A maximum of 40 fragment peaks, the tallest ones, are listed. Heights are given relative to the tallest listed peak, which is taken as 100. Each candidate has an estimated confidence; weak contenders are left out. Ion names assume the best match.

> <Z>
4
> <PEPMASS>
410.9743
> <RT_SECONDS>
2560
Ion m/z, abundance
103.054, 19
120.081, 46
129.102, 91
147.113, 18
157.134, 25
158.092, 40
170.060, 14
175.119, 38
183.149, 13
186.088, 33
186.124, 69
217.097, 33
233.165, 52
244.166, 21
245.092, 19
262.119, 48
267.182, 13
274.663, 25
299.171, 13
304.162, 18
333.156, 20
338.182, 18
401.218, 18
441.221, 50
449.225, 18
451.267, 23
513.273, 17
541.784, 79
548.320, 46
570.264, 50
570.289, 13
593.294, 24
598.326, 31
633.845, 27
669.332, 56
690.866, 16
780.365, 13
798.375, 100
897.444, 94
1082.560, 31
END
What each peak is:
- 175.119: y1
- 304.162: y2
- 441.221: y3
- 570.264: y4
- 669.332: y5
- 798.375: y6
- 897.444: y7
- 449.225: y7^2
- 513.273: y8^2
- 1082.560: y9
- 541.784: y9^2
- 598.326: y10^2
- 633.845: y11^2
- 690.866: y12^2
- 158.092: y1-17
- 780.365: y6-18
- 233.165: a2
- 186.088: internal NA
- 186.124: internal GK
- 262.119: internal FN
- 299.171: internal NAI
- 333.156: internal FNA
- 120.081: immonium F
Top hit: LFNAIGKVEVEHER - firm
Modified residues: none
Calculated monoisotopic mass: 1639.8682 Da
Share of listed intensity explained: 69%
Measured neutral mass: 1639.868 Da

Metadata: Species listed for the study: Sulfurospirillum multivorans and Sulfurospirillum cavolei NBRC 109482. The sample was digested using trypsin. These are HCD spectra acquired on Orbitrap Fusion.